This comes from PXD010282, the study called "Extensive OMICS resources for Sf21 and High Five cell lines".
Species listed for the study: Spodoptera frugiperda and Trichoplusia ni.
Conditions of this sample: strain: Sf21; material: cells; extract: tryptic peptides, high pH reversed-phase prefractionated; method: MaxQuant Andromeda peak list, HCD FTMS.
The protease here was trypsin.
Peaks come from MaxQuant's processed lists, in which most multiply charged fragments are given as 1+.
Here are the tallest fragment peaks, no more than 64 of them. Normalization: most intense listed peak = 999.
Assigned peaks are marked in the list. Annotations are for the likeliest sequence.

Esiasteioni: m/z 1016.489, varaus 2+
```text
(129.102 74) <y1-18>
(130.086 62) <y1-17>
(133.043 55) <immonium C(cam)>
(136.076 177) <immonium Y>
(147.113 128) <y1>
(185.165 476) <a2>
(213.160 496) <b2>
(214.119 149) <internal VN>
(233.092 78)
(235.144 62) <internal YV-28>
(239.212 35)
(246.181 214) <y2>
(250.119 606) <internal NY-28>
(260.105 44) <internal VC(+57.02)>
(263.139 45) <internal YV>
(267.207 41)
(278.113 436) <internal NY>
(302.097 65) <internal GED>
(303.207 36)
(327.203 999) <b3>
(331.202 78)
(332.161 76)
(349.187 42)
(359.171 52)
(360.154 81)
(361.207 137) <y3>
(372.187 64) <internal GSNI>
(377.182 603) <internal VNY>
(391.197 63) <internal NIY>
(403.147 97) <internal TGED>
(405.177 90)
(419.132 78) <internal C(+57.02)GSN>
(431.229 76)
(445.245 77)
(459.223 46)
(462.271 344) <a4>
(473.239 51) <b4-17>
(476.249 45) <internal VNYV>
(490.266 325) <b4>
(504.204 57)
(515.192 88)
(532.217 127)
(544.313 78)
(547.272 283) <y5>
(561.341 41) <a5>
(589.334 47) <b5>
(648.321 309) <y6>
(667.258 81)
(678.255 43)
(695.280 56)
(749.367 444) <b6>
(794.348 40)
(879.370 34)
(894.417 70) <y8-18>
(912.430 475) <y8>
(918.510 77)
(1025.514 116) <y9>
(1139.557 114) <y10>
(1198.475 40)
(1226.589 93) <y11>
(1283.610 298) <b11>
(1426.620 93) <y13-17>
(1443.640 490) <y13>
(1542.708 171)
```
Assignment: LVNYVC(+57.02)GSNIYTTGEDVK - 0.99
Mods: carbamidomethylation on C6 | Share of listed intensity explained: 84% | Bonds covered: 15 of 17 | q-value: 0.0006 | Source protein: Large ribosomal subunit protein mL54 (LOC118279201, A0A2H1W8J4) | Location: 74-91 | Order not fixed by the main ion series: L1-V2, G14-E15